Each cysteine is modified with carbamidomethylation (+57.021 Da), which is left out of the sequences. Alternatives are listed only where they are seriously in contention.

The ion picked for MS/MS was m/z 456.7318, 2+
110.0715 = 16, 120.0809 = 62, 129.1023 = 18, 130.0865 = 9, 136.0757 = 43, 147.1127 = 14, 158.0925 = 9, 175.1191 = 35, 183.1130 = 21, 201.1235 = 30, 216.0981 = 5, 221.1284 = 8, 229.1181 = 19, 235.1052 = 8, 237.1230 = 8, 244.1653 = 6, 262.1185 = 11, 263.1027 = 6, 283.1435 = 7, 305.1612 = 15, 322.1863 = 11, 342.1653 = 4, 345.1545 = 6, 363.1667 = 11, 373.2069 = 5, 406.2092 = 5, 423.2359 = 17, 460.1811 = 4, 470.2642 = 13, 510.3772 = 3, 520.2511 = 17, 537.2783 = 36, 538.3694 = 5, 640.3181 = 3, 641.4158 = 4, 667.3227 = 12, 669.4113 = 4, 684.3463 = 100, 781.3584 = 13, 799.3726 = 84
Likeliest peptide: IDFNTFR (confidence 0.99)
Modifications: none
Formula: C42H61N11O12
Calculated mass: 911.4501 Da
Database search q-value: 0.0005
Source protein: Glutathione peroxidase 2 (Gpx2, Q9JHC0)
Residues: 21-27
Protein's organism: Mus musculus
Precursor neutral mass: 911.449 Da
Order not fixed by the main ion series: none
Fragment assignments:
175.1191,y1
322.1863,y2
423.2359,y3
537.2783,y4
684.3463,y5
799.3726,y6
229.1181,b2
158.0925,y1-NH3
305.1612,y2-NH3
406.2092,y3-NH3
520.2511,y4-NH3
667.3227,y5-NH3
781.3584,y6-H2O
201.1235,a2
216.0981,int(NT)
262.1185,int(FN)
263.1027,int(DF)
345.1545,int(FNT-H2O)
363.1667,int(FNT)
120.0809,imm F

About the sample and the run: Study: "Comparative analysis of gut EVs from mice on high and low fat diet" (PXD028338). Sample species: Mus musculus. Sample details: material: small intestine-derived extracellular vesicles; treatment: high-fat diet; extract: ultracentrifugation and sucrose cushion EV pellet. Protein digestion was performed with trypsin. Mass spectrometer used: Q Exactive HF.